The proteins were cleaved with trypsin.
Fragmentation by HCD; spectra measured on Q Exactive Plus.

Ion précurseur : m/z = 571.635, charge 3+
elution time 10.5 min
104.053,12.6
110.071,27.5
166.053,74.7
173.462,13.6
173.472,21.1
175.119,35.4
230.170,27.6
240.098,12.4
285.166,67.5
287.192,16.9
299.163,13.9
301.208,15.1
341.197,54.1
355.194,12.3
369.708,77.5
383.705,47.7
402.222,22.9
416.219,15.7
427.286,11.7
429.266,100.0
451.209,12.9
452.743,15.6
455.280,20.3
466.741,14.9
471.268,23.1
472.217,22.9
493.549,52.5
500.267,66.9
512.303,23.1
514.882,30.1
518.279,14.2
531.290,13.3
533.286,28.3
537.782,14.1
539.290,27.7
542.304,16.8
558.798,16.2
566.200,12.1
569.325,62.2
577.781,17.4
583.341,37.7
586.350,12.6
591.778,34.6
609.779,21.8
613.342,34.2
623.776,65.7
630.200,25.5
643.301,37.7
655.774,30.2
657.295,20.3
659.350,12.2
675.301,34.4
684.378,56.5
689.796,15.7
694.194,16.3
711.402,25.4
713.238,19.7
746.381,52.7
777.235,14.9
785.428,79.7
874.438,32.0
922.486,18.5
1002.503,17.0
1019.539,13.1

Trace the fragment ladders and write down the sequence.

The neutral mass of the precursor (m/z 571.635, 3+) is 1711.883 Da.

y ions in order from the C-terminus, measured from water plus a proton (19.018):
y1 175.119: +156.101 = R
y? 531.290: +356.171 = an unread stretch
y? 659.350: +128.060 = Q
y? 746.381: +87.031 = S
y? 874.438: +128.057 = Q
y? 1002.503: +128.065 = Q
Interval from the last y ion to the full peptide (MH+): 710.39 = an unread stretch

b ions read from the N-terminal end; the starting point is a proton (1.007):
b1 301.208: +300.201 = A with the terminal +229.16
b2 429.266: +128.058 = Q
b4 583.341: +154.075 = a gap that may be G + P (this step gives no order)
b5 711.402: +128.061 = Q

These singly charged ions give only part of the sequence: [+229.1629]-AQ(154.075 Da)QQQSQ(356.171 Da)R.

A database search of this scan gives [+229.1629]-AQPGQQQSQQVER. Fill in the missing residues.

The gap of 154.075 is PG, calculated 154.074.
The gap of 356.171 is QVE, calculated 356.170.
The peptide's calculated mass is 1711.880 Da.

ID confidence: near certain, 99%
Annotation: 429.266 -> b(2) | 746.381 -> y(6) | 583.341 -> b(4) | 175.119 -> y(1) | 874.438 -> y(7) | 230.170 -> tag ion | 711.402 -> b(5) | 1002.503 -> y(8) | 301.208 -> b(1) | 531.290 -> y(4) | 659.350 -> y(5)